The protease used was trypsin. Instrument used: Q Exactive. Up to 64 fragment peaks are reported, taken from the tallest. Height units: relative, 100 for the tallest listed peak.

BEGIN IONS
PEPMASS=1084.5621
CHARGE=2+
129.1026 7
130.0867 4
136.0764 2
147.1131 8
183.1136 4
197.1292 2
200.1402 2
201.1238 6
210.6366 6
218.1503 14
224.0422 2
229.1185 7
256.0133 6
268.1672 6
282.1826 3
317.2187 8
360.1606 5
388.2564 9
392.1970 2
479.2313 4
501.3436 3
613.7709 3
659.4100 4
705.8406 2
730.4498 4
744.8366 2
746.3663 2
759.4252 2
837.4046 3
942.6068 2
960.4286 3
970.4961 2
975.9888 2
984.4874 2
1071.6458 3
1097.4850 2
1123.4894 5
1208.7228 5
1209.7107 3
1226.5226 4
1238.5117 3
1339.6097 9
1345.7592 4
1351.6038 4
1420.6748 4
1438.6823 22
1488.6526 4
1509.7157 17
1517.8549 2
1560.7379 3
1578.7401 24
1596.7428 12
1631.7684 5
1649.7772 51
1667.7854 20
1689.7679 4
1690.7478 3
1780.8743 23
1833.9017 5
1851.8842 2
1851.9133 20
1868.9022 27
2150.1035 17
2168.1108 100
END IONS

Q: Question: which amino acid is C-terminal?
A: K (lysine).

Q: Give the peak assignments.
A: y1 +K 147.1131, y2 +A 218.1503, y3 +V 317.2187, y4 +A 388.2564, y5 +L 501.3436, y7 +SA 659.4100, y8 +A 730.4498, y10 +LV 942.6068, y11 +E 1071.6458, y13 +HH 1345.7592, y15 +TA 1517.8549, y15^2+ 759.4252, y18^2+ +MYQ 970.4961, b2 +EV 229.1185, b3 +M 360.1606, b8 960.4286, b9 +H 1097.4850, b10 +E 1226.5226, b10^2+ 613.7709, b11 +L 1339.6097, b12 +V 1438.6823, b13 +A 1509.7157, b14 +S 1596.7428, b15 +A 1667.7854, b16 +L 1780.8743, b17 +A 1851.9133, b18^2+ +V 975.9888, y1-18 129.1026, y1-17 130.0867, y2-18 200.1402, b12-18 1420.6748, b13-18^2+ 746.3663, b14-18 1578.7401, b15-18 1649.7772, b17-18 1833.9017, a2 201.1238, parent 2168.1108, Y immonium 136.0764

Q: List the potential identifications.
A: EVMYQTAHHELVASALAVAK
Confidence: high, 99%

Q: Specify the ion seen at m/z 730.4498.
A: The peak at m/z 730.4498 is the ion y8, which here means the last 8 residues (ASALAVAK), charge 1+.

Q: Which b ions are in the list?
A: b2, b3, b8, b9, b10, b11, b12, b13, b14, b15, b16, b17 and b18.

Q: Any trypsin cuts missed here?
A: Missed cleavages: none.

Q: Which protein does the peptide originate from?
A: Aryl-phospho-beta-D-glucosidase BglA (bglA, P42973), residues 205 to 224.